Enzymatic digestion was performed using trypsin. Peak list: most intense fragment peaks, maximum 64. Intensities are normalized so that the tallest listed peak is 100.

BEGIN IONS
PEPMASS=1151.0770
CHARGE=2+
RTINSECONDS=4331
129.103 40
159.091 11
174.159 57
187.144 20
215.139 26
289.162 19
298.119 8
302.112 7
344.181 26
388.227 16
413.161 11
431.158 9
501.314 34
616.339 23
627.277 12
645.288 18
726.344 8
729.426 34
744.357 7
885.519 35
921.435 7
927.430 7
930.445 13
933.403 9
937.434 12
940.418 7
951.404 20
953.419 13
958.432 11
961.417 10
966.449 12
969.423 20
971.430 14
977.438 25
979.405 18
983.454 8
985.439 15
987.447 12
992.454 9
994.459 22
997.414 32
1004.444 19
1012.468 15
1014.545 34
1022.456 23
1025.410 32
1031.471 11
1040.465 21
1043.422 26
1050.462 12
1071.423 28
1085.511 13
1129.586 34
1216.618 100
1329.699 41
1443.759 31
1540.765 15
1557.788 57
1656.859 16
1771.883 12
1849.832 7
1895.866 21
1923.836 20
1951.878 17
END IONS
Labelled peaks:
159.091: Imm-W
187.144: a2
215.139: b2
289.162: y2
302.112: internal-WD
344.181: b3
388.227: y3
431.158: internal-EWD
501.314: y4
616.339: y5
627.277: b5-H2O
645.288: b5
726.344: b6-H2O
729.426: y6
744.357: b6
885.519: y8
1129.586: y10
1216.618: y11
1329.699: y12
1540.765: y14-NH3
1557.788: y14
1656.859: y15
1771.883: y16
Proposed sequence: TLEWDVNNLSDEGVLDLVNR
Confidence: secure, 99%
Mods: none | Chemical formula: C99H157N27O36 | Calculated monoisotopic mass: 2300.1285 Da | Mass error: +4.8 ppm | Share of listed intensity explained: 44% | Cleavages seen: 14 of 19 | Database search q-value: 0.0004